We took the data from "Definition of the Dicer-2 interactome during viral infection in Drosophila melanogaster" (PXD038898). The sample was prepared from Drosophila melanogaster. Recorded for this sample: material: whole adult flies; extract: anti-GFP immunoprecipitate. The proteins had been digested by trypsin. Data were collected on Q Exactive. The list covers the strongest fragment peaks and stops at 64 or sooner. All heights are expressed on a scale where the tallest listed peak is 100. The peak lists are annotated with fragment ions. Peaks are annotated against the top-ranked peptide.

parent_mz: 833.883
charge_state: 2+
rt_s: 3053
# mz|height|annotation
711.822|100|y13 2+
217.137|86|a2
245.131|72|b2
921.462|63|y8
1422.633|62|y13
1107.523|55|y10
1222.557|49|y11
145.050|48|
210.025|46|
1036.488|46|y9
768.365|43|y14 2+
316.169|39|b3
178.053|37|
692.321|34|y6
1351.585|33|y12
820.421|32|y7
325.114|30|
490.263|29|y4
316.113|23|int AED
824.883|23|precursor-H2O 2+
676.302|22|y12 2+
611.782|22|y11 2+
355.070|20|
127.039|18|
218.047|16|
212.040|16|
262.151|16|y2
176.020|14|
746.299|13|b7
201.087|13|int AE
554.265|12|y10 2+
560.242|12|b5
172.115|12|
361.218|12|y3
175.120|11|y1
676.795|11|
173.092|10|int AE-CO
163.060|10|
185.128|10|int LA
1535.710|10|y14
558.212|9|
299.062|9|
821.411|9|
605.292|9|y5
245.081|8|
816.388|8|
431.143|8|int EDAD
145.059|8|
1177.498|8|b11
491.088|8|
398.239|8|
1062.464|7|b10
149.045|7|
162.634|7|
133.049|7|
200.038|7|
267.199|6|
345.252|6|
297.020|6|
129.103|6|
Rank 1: MLAEDADTKSDEVSR
Match confidence: almost certain, 99%
PTMs: none | Molecular formula: C66H111N19O29S | Monoisotopic mass: 1665.7516 Da | Share of listed intensity explained: 71% | Backbone bonds with an ion: 14 of 14 | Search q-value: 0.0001 | Source protein: Tropomyosin-2 (Tm2, P09491) | Residues: 153-167 | Neutral mass: 1665.751 Da